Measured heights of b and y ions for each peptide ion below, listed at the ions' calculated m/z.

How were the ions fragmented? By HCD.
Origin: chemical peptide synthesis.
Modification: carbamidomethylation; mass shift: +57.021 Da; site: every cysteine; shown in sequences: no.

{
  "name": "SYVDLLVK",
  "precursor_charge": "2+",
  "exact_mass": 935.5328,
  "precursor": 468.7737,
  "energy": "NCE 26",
  "mz_array": [147.113, 246.181, 251.103, 350.171, 359.265, 425.258, 472.349, 587.376, 686.445, 849.508],
  "intensity_array": [4, 6, 26, 2, 3, 3, 9, 27, 100, 4],
  "ion": ["y1", "y2", "b2", "b3", "y3", "y7^2+", "y4", "y5", "y6", "y7"]
}

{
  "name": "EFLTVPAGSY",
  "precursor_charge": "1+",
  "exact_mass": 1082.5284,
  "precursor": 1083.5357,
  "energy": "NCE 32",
  "mz_array": [182.081, 269.113, 277.118, 326.135, 390.202, 397.172, 491.250, 494.225, 593.293],
  "intensity_array": [5, 2, 15, 5, 8, 4, 10, 100, 8],
  "ion": ["y1", "y2", "b2", "y3", "b3", "y4", "b4", "y5", "y6"]
}

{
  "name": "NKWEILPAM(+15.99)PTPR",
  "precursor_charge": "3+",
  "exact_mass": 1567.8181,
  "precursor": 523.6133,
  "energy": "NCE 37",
  "mz_array": [175.119, 235.640, 243.145, 272.172, 309.157, 373.219, 392.721, 393.202, 441.248, 470.272, 558.267, 617.308, 671.351, 688.345, 784.435, 785.397, 952.525],
  "intensity_array": [23, 4, 15, 18, 3, 5, 3, 24, 4, 100, 22, 18, 37, 21, 21, 33, 5],
  "ion": ["y1", "y4^2+", "b2", "y2", "y5^2+", "y3", "b6^2+", "y7^2+", "b7^2+", "y4", "b4", "y5", "b5", "y6", "b6", "y7", "b8"]
}